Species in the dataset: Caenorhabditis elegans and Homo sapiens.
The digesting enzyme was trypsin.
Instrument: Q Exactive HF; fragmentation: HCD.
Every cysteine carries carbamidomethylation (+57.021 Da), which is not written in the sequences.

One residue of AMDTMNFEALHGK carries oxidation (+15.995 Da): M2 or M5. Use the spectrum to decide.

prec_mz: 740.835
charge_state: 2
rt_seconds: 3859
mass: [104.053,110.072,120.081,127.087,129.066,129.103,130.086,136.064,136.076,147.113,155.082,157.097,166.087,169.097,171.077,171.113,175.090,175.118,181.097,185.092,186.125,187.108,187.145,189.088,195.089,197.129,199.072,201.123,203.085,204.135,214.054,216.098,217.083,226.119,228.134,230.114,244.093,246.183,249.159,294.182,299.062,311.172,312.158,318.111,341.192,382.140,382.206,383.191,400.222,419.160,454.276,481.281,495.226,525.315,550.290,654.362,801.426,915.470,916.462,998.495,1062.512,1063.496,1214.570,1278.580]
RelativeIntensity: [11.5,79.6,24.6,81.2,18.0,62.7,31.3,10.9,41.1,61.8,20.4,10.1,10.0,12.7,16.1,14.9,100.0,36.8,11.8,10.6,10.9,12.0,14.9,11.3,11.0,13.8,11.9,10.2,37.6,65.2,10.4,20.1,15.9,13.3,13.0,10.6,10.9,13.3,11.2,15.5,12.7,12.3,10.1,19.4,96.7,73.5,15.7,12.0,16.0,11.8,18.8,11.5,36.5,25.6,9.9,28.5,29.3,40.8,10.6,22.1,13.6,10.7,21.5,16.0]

It is M5, and not M2, that fits b2 at 203.085, b3 at 318.111 and y11 at 1278.580. With the modification at M5, the peptide reads AMDTM[Oxidation]NFEALHGK.

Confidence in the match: very strong, 99%
Peak labels:
y1: 147.113
y2: 204.135
y3: 341.192
y4: 454.276
y5: 525.315
y6: 654.362
y7: 801.426
y8: 915.470
y9: 1062.512
y11: 1278.580
b2: 203.085
b3: 318.111
b4: 419.160
y1-H2O: 129.103
y1-NH3: 130.086
y2-H2O: 186.125
y2-NH3: 187.108
a2: 175.090
internal-DT-CO: 189.088
internal-HG: 195.089
internal-DT-H2O: 199.072
internal-DT: 217.083
imm(M): 104.053
imm(H): 110.072
imm(F): 120.081